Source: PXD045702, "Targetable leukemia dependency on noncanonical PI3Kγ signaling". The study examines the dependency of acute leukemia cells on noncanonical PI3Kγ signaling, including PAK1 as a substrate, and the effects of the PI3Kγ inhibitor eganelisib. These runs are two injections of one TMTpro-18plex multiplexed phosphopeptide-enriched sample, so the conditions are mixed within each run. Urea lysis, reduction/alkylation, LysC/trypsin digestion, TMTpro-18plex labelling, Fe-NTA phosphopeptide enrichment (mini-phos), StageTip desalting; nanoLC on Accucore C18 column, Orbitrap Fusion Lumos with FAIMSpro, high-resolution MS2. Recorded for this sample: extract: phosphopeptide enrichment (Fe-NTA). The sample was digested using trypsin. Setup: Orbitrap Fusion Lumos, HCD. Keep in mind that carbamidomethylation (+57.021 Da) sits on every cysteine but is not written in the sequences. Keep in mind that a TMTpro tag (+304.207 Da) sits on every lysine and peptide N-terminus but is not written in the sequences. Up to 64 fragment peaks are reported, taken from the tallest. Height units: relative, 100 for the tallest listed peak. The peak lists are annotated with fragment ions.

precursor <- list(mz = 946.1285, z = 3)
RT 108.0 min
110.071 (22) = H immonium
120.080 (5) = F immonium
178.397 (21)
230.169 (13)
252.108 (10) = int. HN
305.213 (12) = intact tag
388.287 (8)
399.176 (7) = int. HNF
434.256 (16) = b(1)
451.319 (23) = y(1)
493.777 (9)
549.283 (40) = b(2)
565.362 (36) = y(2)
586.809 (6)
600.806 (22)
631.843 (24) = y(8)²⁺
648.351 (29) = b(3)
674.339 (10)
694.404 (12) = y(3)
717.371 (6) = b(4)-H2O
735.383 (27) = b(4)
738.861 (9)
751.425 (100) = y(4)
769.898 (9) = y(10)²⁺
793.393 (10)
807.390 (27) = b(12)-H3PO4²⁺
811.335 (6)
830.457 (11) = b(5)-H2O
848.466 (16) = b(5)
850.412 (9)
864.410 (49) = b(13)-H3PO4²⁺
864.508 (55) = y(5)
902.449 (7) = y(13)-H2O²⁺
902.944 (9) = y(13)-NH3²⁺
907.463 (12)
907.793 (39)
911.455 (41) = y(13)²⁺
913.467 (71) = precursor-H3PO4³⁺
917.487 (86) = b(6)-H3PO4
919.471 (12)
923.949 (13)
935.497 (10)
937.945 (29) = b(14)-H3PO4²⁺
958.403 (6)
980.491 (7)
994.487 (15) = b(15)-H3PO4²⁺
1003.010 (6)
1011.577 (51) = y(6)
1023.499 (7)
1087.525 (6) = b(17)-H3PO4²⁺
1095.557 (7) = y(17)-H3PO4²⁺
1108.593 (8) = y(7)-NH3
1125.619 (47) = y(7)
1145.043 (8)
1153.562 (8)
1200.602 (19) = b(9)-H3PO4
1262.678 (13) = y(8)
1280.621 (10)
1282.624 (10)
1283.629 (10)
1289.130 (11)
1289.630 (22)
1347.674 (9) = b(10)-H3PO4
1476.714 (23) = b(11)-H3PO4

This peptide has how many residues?
19 residues.

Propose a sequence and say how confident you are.
EDVSIS(ph)PGEFEHNFLGENK
How sure: 99%